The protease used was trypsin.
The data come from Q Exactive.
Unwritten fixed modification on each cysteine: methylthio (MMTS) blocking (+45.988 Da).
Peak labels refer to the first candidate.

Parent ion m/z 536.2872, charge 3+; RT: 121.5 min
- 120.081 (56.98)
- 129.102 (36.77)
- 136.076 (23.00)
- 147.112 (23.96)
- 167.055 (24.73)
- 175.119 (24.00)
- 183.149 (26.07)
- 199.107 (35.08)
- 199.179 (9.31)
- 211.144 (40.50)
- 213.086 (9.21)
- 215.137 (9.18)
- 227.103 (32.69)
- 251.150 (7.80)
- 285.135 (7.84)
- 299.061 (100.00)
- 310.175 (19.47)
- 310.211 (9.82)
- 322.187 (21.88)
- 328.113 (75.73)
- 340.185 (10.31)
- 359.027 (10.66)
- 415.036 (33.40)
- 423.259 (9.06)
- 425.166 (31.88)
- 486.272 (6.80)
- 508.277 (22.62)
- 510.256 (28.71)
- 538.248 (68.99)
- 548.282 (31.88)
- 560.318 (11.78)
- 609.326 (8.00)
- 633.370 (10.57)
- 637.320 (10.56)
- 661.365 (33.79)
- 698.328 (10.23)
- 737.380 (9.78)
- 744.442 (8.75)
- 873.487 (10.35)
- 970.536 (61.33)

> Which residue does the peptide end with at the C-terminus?
Lysine (K)

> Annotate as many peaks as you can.
147.112	y1
310.175	y2
423.259	y3
560.318	y4
744.442	y6
873.487	y7
970.536	y8
213.086	b2
328.113	b3
425.166	b4
538.248	b5
637.320	b6
129.102	y1-H2O
510.256	a5
609.326	a6
310.211	internal-PLV
322.187	internal-IAH
340.185	internal-PEI
548.282	internal-PEIAH
661.365	internal-PEIAHI
136.076	Imm-Y

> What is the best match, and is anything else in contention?
PDDPLVPEIAHIYK
Assignment confidence: confident, 99%